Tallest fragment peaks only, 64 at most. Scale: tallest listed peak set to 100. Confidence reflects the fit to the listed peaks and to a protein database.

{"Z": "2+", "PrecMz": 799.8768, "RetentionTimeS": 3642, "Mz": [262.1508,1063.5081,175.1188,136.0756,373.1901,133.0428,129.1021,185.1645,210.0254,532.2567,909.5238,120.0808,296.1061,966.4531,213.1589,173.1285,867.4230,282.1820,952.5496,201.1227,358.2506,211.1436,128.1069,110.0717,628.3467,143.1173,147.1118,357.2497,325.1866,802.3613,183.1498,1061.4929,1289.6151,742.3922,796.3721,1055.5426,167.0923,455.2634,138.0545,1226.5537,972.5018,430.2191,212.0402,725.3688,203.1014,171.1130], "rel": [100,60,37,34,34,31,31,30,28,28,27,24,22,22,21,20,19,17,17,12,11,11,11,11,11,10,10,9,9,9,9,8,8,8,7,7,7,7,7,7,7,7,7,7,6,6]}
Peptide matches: {"LVC[+57.0215]YPPYVTEN[+0.9840]SR": 0.98}
Molecular formula: C71H107N17O23S | Precursor mass error: -3.5 ppm | Cleavages seen: 6 of 12 | Precursor neutral mass: 1597.739 Da
Peak identities: 133.0428: imm(C(cam)), 136.0756: imm(Y), 173.1285: internal VT-CO, 175.1188: y1, 185.1645: a2, 201.1227: internal VT, 213.1589: b2, 262.1508: y2, 373.1901: b3, 532.2567: y9 2+, 966.4531: y8, 1063.5081: y9

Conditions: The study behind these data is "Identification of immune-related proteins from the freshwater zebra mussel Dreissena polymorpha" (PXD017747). The sample originates from Dreissena polymorpha. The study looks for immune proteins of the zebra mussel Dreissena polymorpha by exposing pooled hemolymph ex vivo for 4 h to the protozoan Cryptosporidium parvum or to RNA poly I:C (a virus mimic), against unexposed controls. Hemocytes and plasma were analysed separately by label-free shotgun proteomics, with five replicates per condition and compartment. The proteins were cleaved with trypsin. Spectrometer: Q Exactive HF.